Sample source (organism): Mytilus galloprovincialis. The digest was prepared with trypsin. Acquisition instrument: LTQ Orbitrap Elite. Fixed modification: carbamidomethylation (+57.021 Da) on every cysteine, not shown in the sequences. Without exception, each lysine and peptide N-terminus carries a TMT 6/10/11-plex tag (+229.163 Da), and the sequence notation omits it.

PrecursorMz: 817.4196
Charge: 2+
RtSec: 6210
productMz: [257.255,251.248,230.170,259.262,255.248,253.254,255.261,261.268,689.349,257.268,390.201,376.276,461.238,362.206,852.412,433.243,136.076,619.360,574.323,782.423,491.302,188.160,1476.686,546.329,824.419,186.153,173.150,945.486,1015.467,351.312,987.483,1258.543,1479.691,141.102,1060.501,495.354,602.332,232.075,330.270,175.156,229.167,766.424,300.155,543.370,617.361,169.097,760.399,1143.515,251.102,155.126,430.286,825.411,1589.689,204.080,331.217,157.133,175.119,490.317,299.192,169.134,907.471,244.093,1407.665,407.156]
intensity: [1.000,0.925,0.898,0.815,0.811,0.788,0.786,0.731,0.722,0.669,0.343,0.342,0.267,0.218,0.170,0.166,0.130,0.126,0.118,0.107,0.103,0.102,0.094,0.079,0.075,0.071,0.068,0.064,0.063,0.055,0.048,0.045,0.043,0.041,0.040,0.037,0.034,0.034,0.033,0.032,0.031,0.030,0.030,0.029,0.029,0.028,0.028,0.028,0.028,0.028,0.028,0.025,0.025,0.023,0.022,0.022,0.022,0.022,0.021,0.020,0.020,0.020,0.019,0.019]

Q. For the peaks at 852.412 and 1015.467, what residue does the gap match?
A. Observed 163.055, residue mass 163.063, matched to tyrosine (Y).

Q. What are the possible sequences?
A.
#1 CALDYYQDK (0.99)

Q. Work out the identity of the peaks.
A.
y(1) 376.276
y(2) 491.302
y(3) 619.360
y(4) 782.423
y(5) 945.486
b(1) 390.201
b(2) 461.238
b(3) 574.323
b(4) 689.349
b(5) 852.412
b(6) 1015.467
y(3)-NH3 602.332
a(1) 362.206
a(2) 433.243
a(3) 546.329
a(5) 824.419
a(6) 987.483
int(ALD) 300.155
int(YQD) 407.156
Y immonium 136.076
tag ion 230.170